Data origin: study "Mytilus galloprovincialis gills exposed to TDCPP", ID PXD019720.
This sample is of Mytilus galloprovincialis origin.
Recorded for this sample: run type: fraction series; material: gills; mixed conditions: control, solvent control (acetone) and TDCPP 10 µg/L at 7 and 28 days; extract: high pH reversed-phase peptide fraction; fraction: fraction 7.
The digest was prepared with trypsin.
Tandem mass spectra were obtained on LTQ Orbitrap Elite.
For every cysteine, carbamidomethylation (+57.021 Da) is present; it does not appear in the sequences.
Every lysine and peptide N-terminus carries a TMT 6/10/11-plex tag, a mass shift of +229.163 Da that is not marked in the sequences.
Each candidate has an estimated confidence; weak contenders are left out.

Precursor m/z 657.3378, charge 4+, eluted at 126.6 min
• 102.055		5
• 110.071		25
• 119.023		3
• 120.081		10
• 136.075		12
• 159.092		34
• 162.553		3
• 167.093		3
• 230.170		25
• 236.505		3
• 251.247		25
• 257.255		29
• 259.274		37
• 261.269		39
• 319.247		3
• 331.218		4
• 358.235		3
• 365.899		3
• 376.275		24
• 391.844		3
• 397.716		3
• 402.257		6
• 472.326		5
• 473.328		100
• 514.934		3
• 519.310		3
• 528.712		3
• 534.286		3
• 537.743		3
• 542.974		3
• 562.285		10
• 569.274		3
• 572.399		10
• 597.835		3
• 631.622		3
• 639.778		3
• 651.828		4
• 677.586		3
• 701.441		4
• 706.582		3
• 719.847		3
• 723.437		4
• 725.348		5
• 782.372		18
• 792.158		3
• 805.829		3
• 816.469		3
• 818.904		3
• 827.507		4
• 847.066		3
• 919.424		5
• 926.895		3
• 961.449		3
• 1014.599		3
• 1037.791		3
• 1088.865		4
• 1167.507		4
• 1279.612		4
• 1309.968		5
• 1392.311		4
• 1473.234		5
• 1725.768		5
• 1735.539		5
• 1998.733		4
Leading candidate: TACYGHFGRPEFSWEVPK
Confidence: 0.99
Mods: only the fixed ones; Elemental formula: C116[13C]8H178N28[15N]2O31S; Monoisotopic mass: 2625.3204 Da; Matched intensity: 53%; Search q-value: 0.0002; Protein match: S-adenosylmethionine synthase (MGAL_10B001377, A0A8B6BFG4); Residues: 390-407; Measured neutral mass: 2625.322 Da; Residues whose order the peaks leave open: F7-R9, P10-W14
Labelled peaks:
y1: 376.275
y2: 473.328
y3: 572.399
y4: 701.441
b1: 331.218
b2: 402.257
b3: 562.285
b4: 725.348
b5: 782.372
b6: 919.424
b9: 1279.612
a3: 534.286
immonium E: 102.055
immonium H: 110.071
immonium F: 120.081
immonium Y: 136.075
immonium W: 159.092
cleaved tag: 230.170